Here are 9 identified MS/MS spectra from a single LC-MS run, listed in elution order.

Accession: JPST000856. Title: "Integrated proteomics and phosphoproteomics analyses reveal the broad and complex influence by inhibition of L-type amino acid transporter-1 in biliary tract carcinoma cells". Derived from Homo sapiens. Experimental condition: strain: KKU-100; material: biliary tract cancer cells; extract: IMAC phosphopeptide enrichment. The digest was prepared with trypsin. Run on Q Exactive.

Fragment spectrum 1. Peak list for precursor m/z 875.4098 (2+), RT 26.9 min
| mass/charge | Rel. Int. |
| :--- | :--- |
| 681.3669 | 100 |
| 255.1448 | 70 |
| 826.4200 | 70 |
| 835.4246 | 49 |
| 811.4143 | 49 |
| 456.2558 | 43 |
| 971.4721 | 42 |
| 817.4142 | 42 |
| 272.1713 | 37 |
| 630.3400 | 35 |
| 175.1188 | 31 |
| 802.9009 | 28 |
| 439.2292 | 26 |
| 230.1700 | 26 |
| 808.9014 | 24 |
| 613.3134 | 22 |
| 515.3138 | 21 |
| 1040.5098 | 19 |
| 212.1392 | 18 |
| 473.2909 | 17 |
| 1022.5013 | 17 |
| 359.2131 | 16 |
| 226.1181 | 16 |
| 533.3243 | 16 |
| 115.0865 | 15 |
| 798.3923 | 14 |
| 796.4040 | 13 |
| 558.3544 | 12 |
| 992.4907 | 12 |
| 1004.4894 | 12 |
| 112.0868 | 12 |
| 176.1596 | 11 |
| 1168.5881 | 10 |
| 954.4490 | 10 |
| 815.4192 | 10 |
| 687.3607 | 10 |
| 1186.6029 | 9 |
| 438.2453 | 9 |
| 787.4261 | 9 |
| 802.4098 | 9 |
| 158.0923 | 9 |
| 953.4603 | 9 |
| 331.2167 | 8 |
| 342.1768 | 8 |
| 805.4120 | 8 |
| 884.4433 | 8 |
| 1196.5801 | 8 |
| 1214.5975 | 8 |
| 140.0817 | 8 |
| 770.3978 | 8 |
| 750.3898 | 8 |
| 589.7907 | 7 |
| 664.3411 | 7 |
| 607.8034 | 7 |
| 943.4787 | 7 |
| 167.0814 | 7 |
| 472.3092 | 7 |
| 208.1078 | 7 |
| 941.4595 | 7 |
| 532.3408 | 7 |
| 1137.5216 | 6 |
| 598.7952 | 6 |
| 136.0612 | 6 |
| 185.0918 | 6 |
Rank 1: (+229.16)-ERDGQSS(+79.97)PQPSPR (prob. 98%)
Mass error: +0.3 ppm | Protein's organism: Homo sapiens | Order not fixed by the main ion series: S6-S7, P8-Q9, P10-S11
What each peak is: 175.1188 -> y1, 272.1713 -> y2, 456.2558 -> y4, 681.3669 -> y6, 359.2131 -> b1, 515.3138 -> b2, 630.3400 -> b3, 687.3607 -> b4, 815.4192 -> b5, 158.0923 -> y1-NH3, 255.1448 -> y2-NH3, 342.1768 -> y3-NH3, 438.2453 -> y4-H2O, 439.2292 -> y4-NH3, 664.3411 -> y6-NH3, 750.3898 -> y7-H3PO4, 1022.5013 -> y10-H3PO4, 1137.5216 -> y11-H3PO4, 613.3134 -> b3-NH3, 798.3923 -> b5-NH3, 884.4433 -> b6-H2O, 971.4721 -> b7-H3PO4, 1196.5801 -> b9-H3PO4, 598.7952 -> b9-H3PO4++, 331.2167 -> a1, 787.4261 -> a5, 826.4200 -> parent-H3PO4++, 167.0814 -> int PS-H2O, 185.0918 -> int PS, 226.1181 -> int PQ, 112.0868 -> immonium R-NH3, 230.1700 -> intact tag

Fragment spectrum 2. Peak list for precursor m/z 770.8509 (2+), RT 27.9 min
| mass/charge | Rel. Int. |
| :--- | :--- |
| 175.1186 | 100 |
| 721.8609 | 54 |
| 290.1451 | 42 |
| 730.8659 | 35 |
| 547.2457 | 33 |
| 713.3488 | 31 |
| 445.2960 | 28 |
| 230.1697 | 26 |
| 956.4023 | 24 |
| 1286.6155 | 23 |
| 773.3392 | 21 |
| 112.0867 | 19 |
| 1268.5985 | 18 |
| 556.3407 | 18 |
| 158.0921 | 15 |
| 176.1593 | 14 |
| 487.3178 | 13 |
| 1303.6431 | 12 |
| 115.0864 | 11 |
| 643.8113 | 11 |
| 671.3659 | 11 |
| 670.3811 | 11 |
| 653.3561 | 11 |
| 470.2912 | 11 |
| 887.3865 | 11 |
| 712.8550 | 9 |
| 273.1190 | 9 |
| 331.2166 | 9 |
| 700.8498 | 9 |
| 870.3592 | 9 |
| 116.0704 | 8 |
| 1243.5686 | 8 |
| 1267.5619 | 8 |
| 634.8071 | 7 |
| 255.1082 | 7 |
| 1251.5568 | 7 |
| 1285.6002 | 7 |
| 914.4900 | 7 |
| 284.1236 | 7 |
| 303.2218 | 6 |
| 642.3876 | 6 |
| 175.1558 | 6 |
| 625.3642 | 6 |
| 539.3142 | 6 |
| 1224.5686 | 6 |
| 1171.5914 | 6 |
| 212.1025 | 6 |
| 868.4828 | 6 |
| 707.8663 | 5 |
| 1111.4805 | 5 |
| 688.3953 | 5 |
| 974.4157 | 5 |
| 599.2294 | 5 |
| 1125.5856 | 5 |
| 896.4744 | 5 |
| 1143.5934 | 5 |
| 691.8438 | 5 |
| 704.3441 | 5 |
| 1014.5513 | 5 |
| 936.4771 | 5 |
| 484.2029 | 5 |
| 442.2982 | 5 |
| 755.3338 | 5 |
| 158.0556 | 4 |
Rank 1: (+229.16)-TRS(+79.97)NPEGAEDR (prob. 99%)
Mass error: -0.6 ppm | Protein's organism: Homo sapiens | Order not fixed by the main ion series: P5-E6, G7-E9
What each peak is: 175.1186 -> y1, 290.1451 -> y2, 547.2457 -> y5, 773.3392 -> y7, 887.3865 -> y8, 331.2166 -> b1, 487.3178 -> b2, 1251.5568 -> b9, 158.0921 -> y1-NH3, 273.1190 -> y2-NH3, 755.3338 -> y7-H2O, 870.3592 -> y8-NH3, 956.4023 -> y9-H3PO4, 470.2912 -> b2-NH3, 556.3407 -> b3-H3PO4, 670.3811 -> b4-H3PO4, 896.4744 -> b6-H3PO4, 1268.5985 -> b10-H3PO4, 634.8071 -> b10-H3PO4++, 303.2218 -> a1, 721.8609 -> parent-H3PO4++, 212.1025 -> int NP, 284.1236 -> int PEG, 484.2029 -> int PEGAE, 599.2294 -> int PEGAED, 112.0867 -> immonium R-NH3, 230.1697 -> intact tag

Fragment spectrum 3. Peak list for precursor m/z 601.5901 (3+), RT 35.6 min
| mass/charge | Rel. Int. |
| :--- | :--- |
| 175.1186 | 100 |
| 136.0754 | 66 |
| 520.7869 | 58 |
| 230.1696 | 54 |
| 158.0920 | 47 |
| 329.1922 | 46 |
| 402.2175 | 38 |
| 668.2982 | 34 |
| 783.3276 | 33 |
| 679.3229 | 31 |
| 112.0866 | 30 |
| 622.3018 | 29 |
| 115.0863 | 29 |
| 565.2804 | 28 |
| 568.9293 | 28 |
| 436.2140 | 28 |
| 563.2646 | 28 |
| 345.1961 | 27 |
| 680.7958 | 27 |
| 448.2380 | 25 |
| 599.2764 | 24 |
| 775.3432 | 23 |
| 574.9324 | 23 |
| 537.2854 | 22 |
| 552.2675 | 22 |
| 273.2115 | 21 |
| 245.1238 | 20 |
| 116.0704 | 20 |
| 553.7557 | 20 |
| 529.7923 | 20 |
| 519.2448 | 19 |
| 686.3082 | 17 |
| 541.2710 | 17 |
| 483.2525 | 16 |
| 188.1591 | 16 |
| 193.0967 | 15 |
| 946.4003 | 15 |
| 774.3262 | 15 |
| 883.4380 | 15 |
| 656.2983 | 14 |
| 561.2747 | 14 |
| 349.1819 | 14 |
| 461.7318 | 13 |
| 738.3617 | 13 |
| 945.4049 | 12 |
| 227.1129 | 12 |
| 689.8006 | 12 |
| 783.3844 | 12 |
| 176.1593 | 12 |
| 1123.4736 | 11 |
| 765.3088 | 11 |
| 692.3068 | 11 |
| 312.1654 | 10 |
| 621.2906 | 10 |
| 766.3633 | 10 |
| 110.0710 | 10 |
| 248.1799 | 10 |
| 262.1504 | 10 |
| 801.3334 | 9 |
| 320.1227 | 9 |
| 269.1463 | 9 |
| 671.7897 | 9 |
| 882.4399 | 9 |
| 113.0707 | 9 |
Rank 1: (+229.16)-DGYGGSRDS(+79.97)YSSSR (prob. 95%)
Mass error: +0.7 ppm | Order not fixed by the main ion series: S6-R7
What each peak is: 175.1186 -> y1, 262.1504 -> y2, 349.1819 -> y3, 436.2140 -> y4, 599.2764 -> y5, 345.1961 -> b1, 402.2175 -> b2, 565.2804 -> b3, 622.3018 -> b4, 679.3229 -> b5, 461.7318 -> b7++, 519.2448 -> b8++, 158.0920 -> y1-NH3, 245.1238 -> y2-NH3, 668.2982 -> y6-H3PO4, 783.3276 -> y7-H3PO4, 680.7958 -> y13-H3PO4++, 553.7557 -> b9-H3PO4++, 537.2854 -> a3, 568.9293 -> parent-H3PO4+++, 112.0866 -> immonium R-NH3, 136.0754 -> immonium Y, 230.1696 -> intact tag

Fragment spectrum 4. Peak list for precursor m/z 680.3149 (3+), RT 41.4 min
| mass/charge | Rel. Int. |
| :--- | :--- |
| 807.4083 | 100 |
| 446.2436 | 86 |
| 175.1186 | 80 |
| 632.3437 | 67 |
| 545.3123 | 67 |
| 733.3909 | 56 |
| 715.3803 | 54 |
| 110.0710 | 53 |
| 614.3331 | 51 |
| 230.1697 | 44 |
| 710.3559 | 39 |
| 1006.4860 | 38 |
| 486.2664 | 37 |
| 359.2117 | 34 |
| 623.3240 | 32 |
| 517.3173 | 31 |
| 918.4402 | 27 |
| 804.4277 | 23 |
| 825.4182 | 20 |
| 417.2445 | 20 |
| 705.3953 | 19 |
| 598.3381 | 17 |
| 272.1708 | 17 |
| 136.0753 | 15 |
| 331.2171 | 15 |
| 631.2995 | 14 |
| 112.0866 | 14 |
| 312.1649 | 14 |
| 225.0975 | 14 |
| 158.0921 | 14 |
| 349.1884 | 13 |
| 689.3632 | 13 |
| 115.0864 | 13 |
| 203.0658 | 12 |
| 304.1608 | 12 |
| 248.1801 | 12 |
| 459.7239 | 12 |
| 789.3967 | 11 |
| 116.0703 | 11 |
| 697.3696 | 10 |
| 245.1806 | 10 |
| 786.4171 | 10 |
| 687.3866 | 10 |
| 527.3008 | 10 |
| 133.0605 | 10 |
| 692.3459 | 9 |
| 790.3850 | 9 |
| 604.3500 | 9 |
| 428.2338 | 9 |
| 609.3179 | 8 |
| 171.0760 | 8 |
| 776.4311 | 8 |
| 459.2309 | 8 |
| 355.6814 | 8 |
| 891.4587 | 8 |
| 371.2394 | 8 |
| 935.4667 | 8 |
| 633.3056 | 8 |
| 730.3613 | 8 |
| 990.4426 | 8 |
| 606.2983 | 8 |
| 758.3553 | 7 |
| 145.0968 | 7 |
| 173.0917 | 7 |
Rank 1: (+229.16)-ESVSTASDQPSHS(+79.97)LER (prob. 99%)
Mass error: +1.0 ppm | Protein's organism: Homo sapiens | Order not fixed by the main ion series: Q9-S13
What each peak is: 175.1186 -> y1, 304.1608 -> y2, 417.2445 -> y3, 359.2117 -> b1, 446.2436 -> b2, 545.3123 -> b3, 632.3437 -> b4, 733.3909 -> b5, 804.4277 -> b6, 891.4587 -> b7, 1006.4860 -> b8, 158.0921 -> y1-NH3, 486.2664 -> y4-H3PO4, 623.3240 -> y5-H3PO4, 312.1649 -> y5-H3PO4++, 710.3559 -> y6-H3PO4, 355.6814 -> y6-H3PO4++, 807.4083 -> y7-H3PO4, 935.4667 -> y8-H3PO4, 428.2338 -> b2-H2O, 527.3008 -> b3-H2O, 614.3331 -> b4-H2O, 715.3803 -> b5-H2O, 786.4171 -> b6-H2O, 331.2171 -> a1, 517.3173 -> a3, 604.3500 -> a4, 705.3953 -> a5, 776.4311 -> a6, 145.0968 -> int TA-CO, 173.0917 -> int TA, 203.0658 -> int SD, 225.0975 -> int SH, 110.0710 -> immonium H, 112.0866 -> immonium R-NH3, 230.1697 -> intact tag

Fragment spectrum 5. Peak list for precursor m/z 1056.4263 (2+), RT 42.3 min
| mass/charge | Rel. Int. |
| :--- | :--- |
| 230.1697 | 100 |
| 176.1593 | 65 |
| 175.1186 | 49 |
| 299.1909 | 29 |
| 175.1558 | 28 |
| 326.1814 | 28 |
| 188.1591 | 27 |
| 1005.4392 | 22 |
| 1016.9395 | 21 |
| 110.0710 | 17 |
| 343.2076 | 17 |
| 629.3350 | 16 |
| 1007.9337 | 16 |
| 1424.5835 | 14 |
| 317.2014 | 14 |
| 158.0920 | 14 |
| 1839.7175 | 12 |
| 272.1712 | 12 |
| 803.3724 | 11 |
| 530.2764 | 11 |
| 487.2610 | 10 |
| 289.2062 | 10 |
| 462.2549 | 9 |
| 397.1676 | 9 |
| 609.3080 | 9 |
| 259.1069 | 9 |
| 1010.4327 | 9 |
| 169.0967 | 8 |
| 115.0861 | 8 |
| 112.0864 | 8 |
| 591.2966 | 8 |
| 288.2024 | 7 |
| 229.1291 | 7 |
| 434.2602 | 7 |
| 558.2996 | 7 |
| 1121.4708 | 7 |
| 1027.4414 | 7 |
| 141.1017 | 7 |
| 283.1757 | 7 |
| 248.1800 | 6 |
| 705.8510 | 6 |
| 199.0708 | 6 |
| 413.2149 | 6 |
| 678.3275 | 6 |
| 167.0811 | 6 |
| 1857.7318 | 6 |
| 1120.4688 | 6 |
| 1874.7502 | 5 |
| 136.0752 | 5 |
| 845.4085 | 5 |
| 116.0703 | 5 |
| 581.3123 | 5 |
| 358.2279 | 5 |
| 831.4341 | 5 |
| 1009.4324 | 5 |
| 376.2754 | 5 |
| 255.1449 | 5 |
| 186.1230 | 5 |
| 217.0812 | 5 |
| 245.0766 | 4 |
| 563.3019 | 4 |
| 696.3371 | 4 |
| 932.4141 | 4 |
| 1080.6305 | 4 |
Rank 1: (+229.16)-SYESS(+79.97)EDC(+57.02)SEAAGSPAR (prob. 85%); or (+229.16)-SYES(+79.97)SEDC(+57.02)SEAAGSPAR (prob. 5%); or (+229.16)-S(+79.97)YESSEDC(+57.02)SEAAGSPAR (prob. 5%)
Too few site-determining ions to place the modification firmly.
Mass error: +1.3 ppm | Protein's organism: Homo sapiens | Order not fixed by the main ion series: Y2-E3, S5-E6, S9-E10, G13-S14, P15-A16
What each peak is (top candidate): 175.1186 -> y1, 343.2076 -> y3, 487.2610 -> y5, 558.2996 -> y6, 629.3350 -> y7, 845.4085 -> y9, 1005.4392 -> y10, 1120.4688 -> y11, 317.2014 -> b1, 609.3080 -> b3, 696.3371 -> b4, 158.0920 -> y1-NH3, 229.1291 -> y2-NH3, 326.1814 -> y3-NH3, 413.2149 -> y4-NH3, 462.2549 -> b2-H2O, 591.2966 -> b3-H2O, 678.3275 -> b4-H2O, 1009.4324 -> b7-H3PO4, 289.2062 -> a1, 581.3123 -> a3, 112.0864 -> immonium R-NH3, 136.0752 -> immonium Y, 230.1697 -> intact tag, 1121.4708 -> y11 isotope

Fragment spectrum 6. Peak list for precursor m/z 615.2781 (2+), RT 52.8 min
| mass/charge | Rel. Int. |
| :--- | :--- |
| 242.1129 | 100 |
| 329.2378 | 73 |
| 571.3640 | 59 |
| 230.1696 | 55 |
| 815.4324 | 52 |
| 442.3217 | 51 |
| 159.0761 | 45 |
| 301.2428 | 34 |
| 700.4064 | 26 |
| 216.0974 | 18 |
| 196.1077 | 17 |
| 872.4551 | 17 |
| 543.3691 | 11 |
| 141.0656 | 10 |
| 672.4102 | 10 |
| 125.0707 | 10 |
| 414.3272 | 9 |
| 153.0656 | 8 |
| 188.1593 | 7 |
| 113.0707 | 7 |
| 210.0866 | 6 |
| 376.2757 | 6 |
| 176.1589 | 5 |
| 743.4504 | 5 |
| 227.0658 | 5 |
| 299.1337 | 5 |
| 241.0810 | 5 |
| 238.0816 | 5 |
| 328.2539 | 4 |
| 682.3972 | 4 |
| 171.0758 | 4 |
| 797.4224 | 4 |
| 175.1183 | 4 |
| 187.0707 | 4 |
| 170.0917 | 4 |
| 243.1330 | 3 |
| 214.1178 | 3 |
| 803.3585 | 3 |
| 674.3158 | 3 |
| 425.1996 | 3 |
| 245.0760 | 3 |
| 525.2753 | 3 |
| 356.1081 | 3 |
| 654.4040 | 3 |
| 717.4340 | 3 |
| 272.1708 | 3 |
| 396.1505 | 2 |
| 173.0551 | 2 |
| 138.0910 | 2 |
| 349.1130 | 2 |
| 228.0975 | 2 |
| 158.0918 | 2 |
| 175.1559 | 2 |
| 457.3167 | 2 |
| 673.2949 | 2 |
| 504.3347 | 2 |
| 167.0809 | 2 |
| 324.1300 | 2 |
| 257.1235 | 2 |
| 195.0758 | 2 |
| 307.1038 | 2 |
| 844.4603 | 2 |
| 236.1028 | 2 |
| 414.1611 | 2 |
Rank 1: (+229.16)-VIEEDGTS(+79.97)A (prob. 95%)
Mass error: -0.9 ppm | Protein's organism: Homo sapiens | Order not fixed by the main ion series: T7-A9
What each peak is: 329.2378 -> b1, 442.3217 -> b2, 571.3640 -> b3, 700.4064 -> b4, 815.4324 -> b5, 872.4551 -> b6, 159.0761 -> y2-H3PO4, 682.3972 -> b4-H2O, 797.4224 -> b5-H2O, 301.2428 -> a1, 414.3272 -> a2, 543.3691 -> a3, 672.4102 -> a4, 844.4603 -> a6, 173.0551 -> int DG, 227.0658 -> int ED-H2O, 243.1330 -> int IE, 245.0760 -> int ED, 230.1696 -> intact tag

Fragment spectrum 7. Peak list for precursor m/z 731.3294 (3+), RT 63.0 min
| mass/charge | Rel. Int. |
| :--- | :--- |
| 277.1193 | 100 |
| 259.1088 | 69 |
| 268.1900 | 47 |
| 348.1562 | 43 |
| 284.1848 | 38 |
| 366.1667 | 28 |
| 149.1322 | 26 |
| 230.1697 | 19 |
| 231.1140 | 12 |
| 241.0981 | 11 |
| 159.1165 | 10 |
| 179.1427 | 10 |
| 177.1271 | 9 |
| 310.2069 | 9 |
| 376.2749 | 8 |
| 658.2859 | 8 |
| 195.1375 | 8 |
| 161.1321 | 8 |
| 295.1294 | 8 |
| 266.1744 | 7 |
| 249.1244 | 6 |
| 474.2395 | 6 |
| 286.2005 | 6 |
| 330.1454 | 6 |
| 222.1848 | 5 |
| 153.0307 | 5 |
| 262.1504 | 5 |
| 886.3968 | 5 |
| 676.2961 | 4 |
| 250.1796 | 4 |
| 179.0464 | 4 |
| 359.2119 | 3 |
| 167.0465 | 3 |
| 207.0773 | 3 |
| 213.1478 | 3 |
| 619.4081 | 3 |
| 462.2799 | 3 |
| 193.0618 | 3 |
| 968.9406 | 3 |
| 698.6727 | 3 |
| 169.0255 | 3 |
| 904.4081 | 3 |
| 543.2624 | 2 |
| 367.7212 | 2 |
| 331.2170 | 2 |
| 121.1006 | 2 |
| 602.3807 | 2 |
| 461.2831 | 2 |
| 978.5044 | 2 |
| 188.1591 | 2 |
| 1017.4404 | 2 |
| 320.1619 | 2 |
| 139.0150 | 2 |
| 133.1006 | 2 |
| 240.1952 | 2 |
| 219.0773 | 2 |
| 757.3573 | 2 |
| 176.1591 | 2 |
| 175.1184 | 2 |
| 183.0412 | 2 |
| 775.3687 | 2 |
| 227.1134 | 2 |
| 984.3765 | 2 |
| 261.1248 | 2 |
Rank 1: (+229.16)-EDS(+79.97)DVEMVEDDSRK(+229.16) (prob. 90%)
Mass error: -4.3 ppm | Protein's organism: Homo sapiens | Order not fixed by the main ion series: S3-E6, M7-V8, E9-D10, S12-R13
What each peak is: 376.2749 -> y1, 619.4081 -> y3, 310.2069 -> y3++, 367.7212 -> y4++, 978.5044 -> y6, 359.2119 -> b1, 474.2395 -> b2, 984.3765 -> b6, 602.3807 -> y3-NH3, 543.2624 -> b3-H3PO4, 658.2859 -> b4-H3PO4, 757.3573 -> b5-H3PO4, 886.3968 -> b6-H3PO4, 1017.4404 -> b7-H3PO4, 331.2170 -> a1, 698.6727 -> parent-H3PO4+++, 230.1697 -> intact tag

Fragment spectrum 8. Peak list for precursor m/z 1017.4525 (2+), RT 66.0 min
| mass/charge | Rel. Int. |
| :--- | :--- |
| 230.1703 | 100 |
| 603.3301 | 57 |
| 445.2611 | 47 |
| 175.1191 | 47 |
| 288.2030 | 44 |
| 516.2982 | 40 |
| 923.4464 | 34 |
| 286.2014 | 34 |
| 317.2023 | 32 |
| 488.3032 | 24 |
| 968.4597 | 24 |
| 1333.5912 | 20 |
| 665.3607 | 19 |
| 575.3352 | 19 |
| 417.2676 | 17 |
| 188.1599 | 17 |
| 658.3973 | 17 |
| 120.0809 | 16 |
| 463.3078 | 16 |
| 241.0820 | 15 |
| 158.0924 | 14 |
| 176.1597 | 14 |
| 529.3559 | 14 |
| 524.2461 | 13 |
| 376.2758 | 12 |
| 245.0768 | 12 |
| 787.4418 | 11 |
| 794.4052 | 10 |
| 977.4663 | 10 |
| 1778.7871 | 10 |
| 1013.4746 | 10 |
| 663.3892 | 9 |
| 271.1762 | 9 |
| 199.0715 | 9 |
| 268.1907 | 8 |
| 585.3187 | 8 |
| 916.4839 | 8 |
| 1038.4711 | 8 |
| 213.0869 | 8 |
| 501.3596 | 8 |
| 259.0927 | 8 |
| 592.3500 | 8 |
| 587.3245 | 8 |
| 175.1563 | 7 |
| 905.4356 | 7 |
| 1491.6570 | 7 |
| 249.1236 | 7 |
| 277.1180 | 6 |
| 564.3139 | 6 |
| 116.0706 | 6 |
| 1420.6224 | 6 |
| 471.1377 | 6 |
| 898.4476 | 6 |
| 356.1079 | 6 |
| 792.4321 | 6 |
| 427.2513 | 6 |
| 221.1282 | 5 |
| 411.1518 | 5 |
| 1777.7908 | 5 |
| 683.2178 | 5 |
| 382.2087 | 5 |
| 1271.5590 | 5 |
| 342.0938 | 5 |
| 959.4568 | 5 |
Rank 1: (+229.16)-SQASPS(+79.97)EDEETFELR (prob. 99%)
Mass error: +3.7 ppm | Protein's organism: Homo sapiens | Order not fixed by the main ion series: P5-E7, F12-E13
What each peak is: 175.1191 -> y1, 288.2030 -> y2, 564.3139 -> y4, 665.3607 -> y5, 794.4052 -> y6, 923.4464 -> y7, 1038.4711 -> y8, 317.2023 -> b1, 445.2611 -> b2, 516.2982 -> b3, 603.3301 -> b4, 158.0924 -> y1-NH3, 271.1762 -> y2-NH3, 905.4356 -> y7-H2O, 1333.5912 -> y11-H3PO4, 1420.6224 -> y12-H3PO4, 1491.6570 -> y13-H3PO4, 427.2513 -> b2-H2O, 585.3187 -> b4-H2O, 898.4476 -> b7-H3PO4, 1013.4746 -> b8-H3PO4, 1271.5590 -> b10-H3PO4, 417.2676 -> a2, 488.3032 -> a3, 575.3352 -> a4, 968.4597 -> parent-H3PO4++, 221.1282 -> int TF-CO, 241.0820 -> int EE-H2O, 245.0768 -> int ED, 249.1236 -> int TF, 259.0927 -> int EE, 277.1180 -> int FE, 120.0809 -> immonium F, 230.1703 -> intact tag

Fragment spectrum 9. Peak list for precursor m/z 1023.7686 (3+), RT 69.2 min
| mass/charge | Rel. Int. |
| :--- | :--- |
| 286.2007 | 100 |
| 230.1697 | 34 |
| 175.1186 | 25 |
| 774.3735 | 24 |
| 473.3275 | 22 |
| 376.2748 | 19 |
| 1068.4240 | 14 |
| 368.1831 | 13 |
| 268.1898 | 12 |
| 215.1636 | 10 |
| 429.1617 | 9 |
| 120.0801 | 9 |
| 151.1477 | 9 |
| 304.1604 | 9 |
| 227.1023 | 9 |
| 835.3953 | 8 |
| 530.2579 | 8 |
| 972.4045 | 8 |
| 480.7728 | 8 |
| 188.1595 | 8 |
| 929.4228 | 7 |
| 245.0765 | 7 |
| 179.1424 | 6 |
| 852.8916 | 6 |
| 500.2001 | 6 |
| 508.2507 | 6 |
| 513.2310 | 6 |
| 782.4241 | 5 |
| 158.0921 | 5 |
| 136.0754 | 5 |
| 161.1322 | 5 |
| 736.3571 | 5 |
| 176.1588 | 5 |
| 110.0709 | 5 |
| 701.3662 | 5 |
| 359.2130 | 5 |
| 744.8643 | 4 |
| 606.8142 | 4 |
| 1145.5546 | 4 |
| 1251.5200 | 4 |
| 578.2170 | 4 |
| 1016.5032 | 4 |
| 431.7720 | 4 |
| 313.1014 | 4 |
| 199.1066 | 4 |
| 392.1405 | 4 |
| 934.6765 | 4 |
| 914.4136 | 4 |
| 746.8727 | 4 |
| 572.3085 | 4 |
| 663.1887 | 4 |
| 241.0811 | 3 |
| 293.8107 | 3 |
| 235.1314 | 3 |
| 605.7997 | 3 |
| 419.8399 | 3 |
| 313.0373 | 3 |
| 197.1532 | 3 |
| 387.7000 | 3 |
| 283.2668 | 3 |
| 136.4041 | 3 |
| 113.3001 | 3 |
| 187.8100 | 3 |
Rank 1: (+229.16)-EK(+229.16)EDNS(+79.97)S(+79.97)EEEEEIEPFPEER (prob. 90%)
Mass error: +0.3 ppm | Protein's organism: Homo sapiens | Order not fixed by the main ion series: K2-D4, N5-E11, I13-E14, P15-F16, P17-E18
What each peak is: 175.1186 -> y1, 304.1604 -> y2, 530.2579 -> y4, 774.3735 -> y6, 1016.5032 -> y8, 1145.5546 -> y9, 359.2130 -> b1, 480.7728 -> b4++, 158.0921 -> y1-NH3, 513.2310 -> y4-NH3, 572.3085 -> b6-H3PO4++, 120.0801 -> immonium F, 230.1697 -> intact tag